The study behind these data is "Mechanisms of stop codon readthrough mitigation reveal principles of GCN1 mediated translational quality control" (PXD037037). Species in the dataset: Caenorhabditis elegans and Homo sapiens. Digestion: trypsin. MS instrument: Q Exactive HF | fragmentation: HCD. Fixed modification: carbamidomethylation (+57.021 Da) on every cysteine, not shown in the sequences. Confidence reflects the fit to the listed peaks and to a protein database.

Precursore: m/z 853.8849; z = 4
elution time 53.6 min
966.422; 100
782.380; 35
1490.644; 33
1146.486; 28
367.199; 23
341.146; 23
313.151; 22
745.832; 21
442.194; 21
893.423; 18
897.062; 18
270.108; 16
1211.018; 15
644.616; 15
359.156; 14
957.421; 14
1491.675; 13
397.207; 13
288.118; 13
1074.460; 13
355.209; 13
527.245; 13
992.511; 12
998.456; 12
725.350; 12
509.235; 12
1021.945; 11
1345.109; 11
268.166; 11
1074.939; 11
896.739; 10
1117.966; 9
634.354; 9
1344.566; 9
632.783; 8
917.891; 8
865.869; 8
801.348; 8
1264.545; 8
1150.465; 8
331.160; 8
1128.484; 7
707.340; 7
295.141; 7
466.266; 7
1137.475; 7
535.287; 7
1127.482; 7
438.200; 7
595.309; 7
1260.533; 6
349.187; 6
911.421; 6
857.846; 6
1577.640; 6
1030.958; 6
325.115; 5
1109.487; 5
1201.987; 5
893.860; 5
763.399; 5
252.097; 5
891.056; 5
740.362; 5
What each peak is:
| m/z | ion |
|---|---|
| 268.166 | internal PAV |
| 270.108 | b3-H2O |
| 288.118 | b3 |
| 295.141 | internal PSQ-H2O |
| 313.151 | internal PSQ |
| 331.160 | a4 |
| 341.146 | b4-H2O |
| 355.209 | y3 |
| 359.156 | b4 |
| 367.199 | internal PAPT |
| 397.207 | internal PAVE |
| 438.200 | b5-H2O |
| 442.194 | internal EPSQ |
| 466.266 | internal PTPAV |
| 509.235 | b6-H2O |
| 527.245 | b6 |
| 535.287 | internal PAPTPA |
| 595.309 | internal PTPAVE |
| 632.783 | y11^2+ |
| 644.616 | y17^3+ |
| 707.340 | b8-H2O |
| 725.350 | b8 |
| 745.832 | y13^2+ |
| 782.380 | y7 |
| 801.348 | y14-H2O^2+ |
| 865.869 | y15-NH3^2+ |
| 893.423 | b10 |
| 896.739 | y25^3+ |
| 911.421 | y8 |
| 917.891 | y16^2+ |
| 957.421 | y17-H2O^2+ |
| 966.422 | y17^2+ |
| 992.511 | b11 |
| 998.456 | y9 |
| 1021.945 | y18-H2O^2+ |
| 1030.958 | y18^2+ |
| 1074.460 | y19^2+ |
| 1109.487 | y10-H2O |
| 1117.966 | y20^2+ |
| 1127.482 | y10 |
| 1128.484 | y10 iso1 |
| 1137.475 | y21-H2O^2+ |
| 1146.486 | y21^2+ |
| 1201.987 | y22-H2O^2+ |
| 1211.018 | y22^2+ |
| 1260.533 | y23^2+ |
| 1264.545 | y11 |
| 1344.566 | y25^2+ |
| 1490.644 | y13 |
Possible identities: {"ETGAPAPTPAVEGSSEPSQEPEHESEPNSEHAK": 0.99}
Modifications: none; Molecular formula: C141H214N40O59; Precursor error: +3.8 ppm; Explained intensity: 86%; Bond coverage: 19 of 32; Protein: Cleft lip and palate transmembrane protein 1 homolog (CELE_R166.2, Q22003); Position in protein: 580-612; Protein's organism: Caenorhabditis elegans; Measured neutral mass: 3411.510 Da